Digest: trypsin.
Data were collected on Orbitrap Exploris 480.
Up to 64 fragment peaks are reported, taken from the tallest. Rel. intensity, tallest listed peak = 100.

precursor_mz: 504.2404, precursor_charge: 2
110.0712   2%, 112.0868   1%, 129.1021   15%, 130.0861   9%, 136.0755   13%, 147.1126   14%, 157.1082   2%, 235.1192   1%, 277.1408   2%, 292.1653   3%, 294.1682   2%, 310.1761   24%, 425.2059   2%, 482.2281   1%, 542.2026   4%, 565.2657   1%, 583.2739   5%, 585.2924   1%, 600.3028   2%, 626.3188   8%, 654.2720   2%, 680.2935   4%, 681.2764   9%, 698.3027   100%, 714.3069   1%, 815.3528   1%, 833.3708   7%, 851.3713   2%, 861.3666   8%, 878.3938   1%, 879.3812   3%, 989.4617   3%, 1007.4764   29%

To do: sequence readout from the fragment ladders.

Since the precursor at m/z 504.2404 has charge 2+, its neutral mass is 1006.466 Da.

Stepping through the y ions from the C-terminus, beginning from water plus a proton (19.018):
y1 147.1126: +128.0948 = K
y2 310.1761: +163.0635 = Y
y 714.3069: +404.1308 = an unresolved gap
y 851.3713: +137.0644 = H
Step from the final y ion to the whole peptide (MH+): 156.10 = R

b series, reading in from the N-terminus, initial value a proton (1.007):
b2 294.1682: +293.1609 = tentatively H + R, order unknown
b3 425.2059: +131.0377 = M
b4 482.2281: +57.0222 = G
b5 583.2739: +101.0458 = T
b6 698.3027: +115.0288 = D
b7 861.3666: +163.0639 = Y
How far from the last b ion to MH+ minus water? 128.10 = K

Peptide match RHMGTDYK; calc. mass 1006.465 Da.

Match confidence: 99%
Annotated peaks: 110.0712 (imm H); 112.0868 (imm R-NH3); 129.1021 (y1-H2O+); 130.0861 (y1-NH3+); 136.0755 (imm Y); 147.1126 (y1+); 277.1408 (b2-NH3+); 292.1653 (y2-H2O+); 294.1682 (b2+); 310.1761 (y2+); 425.2059 (b3+); 482.2281 (b4+); 565.2657 (b5-H2O+); 583.2739 (b5+); 680.2935 (b6-H2O+); 681.2764 (b6-NH3+); 698.3027 (b6+); 714.3069 (y6+); 833.3708 (a7+); 851.3713 (y7+); 861.3666 (b7+); 1007.4764 (precursor+)